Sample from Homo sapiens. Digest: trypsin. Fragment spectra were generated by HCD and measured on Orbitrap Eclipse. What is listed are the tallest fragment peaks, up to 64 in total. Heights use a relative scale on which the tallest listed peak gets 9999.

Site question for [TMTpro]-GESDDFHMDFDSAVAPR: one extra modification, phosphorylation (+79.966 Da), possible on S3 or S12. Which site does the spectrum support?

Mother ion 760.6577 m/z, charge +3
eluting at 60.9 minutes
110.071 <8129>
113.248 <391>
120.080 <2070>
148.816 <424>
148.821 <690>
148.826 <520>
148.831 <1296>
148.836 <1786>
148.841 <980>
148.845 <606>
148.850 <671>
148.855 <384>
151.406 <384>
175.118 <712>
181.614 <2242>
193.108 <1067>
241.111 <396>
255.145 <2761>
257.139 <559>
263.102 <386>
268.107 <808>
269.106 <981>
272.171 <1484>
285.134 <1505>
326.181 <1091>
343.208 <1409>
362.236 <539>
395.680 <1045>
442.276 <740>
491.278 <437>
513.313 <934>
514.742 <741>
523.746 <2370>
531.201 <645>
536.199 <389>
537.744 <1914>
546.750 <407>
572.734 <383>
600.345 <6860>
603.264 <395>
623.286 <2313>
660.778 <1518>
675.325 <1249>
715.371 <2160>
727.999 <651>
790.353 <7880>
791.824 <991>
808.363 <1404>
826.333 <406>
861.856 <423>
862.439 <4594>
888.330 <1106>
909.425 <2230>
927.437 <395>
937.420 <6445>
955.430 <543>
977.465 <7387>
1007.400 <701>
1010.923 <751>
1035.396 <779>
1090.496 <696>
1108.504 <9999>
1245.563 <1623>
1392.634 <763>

The modification is assigned to S3: [TMTpro]-GES[Phospho]DDFHMDFDSAVAPR. Compatible with y6 at 600.345, y9 at 977.465 and y10 at 1108.504: S3. Not compatible: S12.

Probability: 99%
Annotated peaks:
H immonium: 110.071
F immonium: 120.080
y1: 175.118
int HM-CO: 241.111
y2-NH3: 255.145
int FH-CO: 257.139
int DF: 263.102
int HM: 269.106
y2: 272.171
int FH: 285.134
y3-NH3: 326.181
y3: 343.208
b1: 362.236
y4: 442.276
b2: 491.278
y5: 513.313
int DFHM: 531.201
b7-H3PO4++: 537.744
y6: 600.345
b8-H3PO4++: 603.264
y11++: 623.286
b9-H3PO4++: 660.778
b4-H3PO4: 675.325
y7: 715.371
parent-H3PO4+++: 727.999
b5-H3PO4: 790.353
b11-H3PO4++: 791.824
y8: 862.439
b5: 888.330
b6-H3PO4: 937.420
y9: 977.465
a6: 1007.400
b6: 1035.396
y10-H2O: 1090.496
y10: 1108.504
y11: 1245.563
y12: 1392.634